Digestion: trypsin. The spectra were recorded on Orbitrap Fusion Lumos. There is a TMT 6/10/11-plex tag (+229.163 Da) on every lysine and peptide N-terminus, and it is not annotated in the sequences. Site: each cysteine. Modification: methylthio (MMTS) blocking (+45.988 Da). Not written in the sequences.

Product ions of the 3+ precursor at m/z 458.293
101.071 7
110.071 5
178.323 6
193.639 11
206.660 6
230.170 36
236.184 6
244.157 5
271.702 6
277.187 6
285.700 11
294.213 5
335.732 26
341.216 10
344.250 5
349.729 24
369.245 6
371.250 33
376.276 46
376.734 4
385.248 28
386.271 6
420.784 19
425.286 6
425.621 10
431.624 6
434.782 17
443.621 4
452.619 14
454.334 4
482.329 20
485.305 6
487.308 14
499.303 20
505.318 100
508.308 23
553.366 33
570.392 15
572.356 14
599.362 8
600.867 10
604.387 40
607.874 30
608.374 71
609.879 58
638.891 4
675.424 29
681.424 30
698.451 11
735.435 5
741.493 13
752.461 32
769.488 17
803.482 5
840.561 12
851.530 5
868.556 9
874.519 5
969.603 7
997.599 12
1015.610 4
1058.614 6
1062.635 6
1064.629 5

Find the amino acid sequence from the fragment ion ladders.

The uncharged mass of the precursor at m/z 458.293 (3+) is 1371.857 Da.

y series, read from the C-terminus, starting from water plus a proton (19.018):
y1 376.276: +357.258 = K(+229.16)
y2 505.318: +129.042 = E
y3 604.387: +99.069 = V
y4 675.424: +71.037 = A
y5 803.482: +128.058 = Q
y6 874.519: +71.037 = A
Going from the last y ion to the whole peptide (MH+): 498.35 = perhaps L/I + R, after taking off the terminal +229.16 (order unknown)

b fragments, read from the N-terminus, starting with one proton (1.007):
b1 386.271: +385.264 = R with the terminal +229.16
b3 570.392: +184.121 = perhaps A + L/I (order unknown)
b4 698.451: +128.059 = Q
b5 769.488: +71.037 = A
b6 868.556: +99.068 = V
b7 997.599: +129.043 = E
Subtract the last b ion from the whole peptide (MH+, less water): 357.25 = K(+229.16)

Across the two ladders, b 386.271 to the complement of y 874.519: 113.08 = L/I

Answer: the peptide is RIAQAVEK, with calculated mass 1371.860 Da. The masses do not tell L from I, so that choice is not read from the ladders.

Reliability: 99%
Fragment annotation: immonium Q = 101.07, b1^2 = 193.64, whole tag = 230.17, y2-H2O^2 = 244.16, b3-NH3^2 = 277.19, b3^2 = 285.70, b4-NH3^2 = 341.22, b4^2 = 349.73, y1 = 376.28, b5-NH3^2 = 376.73, b5^2 = 385.25, b1 = 386.27, b6^2 = 434.78, precursor-NH3^3 = 452.62, b2-NH3 = 482.33, y7-H2O^2 = 485.31, y2-H2O = 487.31, b7^2 = 499.30, y2 = 505.32, b3-NH3 = 553.37, b3 = 570.39, y3 = 604.39, y4 = 675.42, b4-NH3 = 681.42, b4 = 698.45, a5 = 741.49, b5-NH3 = 752.46, b5 = 769.49, y5 = 803.48, a6 = 840.56, b6-NH3 = 851.53, b6 = 868.56, y6 = 874.52, a7 = 969.60, b7 = 997.60